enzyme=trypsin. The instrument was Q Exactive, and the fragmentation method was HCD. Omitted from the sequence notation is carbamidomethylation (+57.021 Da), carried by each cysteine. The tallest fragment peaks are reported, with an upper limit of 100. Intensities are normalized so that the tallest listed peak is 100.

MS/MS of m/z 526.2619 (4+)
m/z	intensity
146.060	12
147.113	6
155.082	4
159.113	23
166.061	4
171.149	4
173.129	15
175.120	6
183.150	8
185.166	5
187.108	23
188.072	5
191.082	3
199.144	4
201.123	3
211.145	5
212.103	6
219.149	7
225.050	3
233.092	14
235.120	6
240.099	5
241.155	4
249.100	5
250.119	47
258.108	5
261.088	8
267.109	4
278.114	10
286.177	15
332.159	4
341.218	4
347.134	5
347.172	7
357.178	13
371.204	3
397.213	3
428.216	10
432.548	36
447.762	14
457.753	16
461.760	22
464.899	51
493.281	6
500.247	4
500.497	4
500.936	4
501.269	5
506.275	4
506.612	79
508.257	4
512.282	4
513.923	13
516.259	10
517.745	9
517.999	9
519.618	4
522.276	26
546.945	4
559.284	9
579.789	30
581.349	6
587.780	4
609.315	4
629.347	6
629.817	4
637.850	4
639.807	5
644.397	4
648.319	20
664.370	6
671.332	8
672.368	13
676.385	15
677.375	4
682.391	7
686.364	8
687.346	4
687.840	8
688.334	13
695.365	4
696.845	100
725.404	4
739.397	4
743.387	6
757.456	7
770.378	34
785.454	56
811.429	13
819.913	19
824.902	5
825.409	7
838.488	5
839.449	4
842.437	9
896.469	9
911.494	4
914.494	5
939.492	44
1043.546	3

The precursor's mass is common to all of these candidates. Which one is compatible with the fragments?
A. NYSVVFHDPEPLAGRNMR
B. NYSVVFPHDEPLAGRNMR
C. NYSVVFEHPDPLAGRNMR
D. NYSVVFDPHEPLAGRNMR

Select B (NYSVVFPHDEPLAGRNMR).

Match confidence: 99%
Ion assignments: 159.11 [SV-CO internal], 171.15 [VV-CO internal], 175.12 [y1+], 183.15 [PL-CO internal], 187.11 [SV internal], 199.14 [VV internal], 211.15 [PL internal], 235.12 [PH internal], 250.12 [a2+], 261.09 [b2-NH3+], 278.11 [b2+], 286.18 [SVV internal], 347.13 [b3-H2O+], 432.55 [y11+++], 457.75 [y8++], 464.90 [y12+++], 513.92 [y13+++], 522.28 [y9++], 546.95 [y14+++], 559.28 [y4-NH3+], 579.79 [y10++], 639.81 [y11-NH3++], 648.32 [y11++], 687.84 [y12-H2O++], 688.33 [y12-NH3++], 696.85 [y12++], 770.38 [y13++], 819.91 [y14++], 914.49 [y8+], 1043.55 [y9+]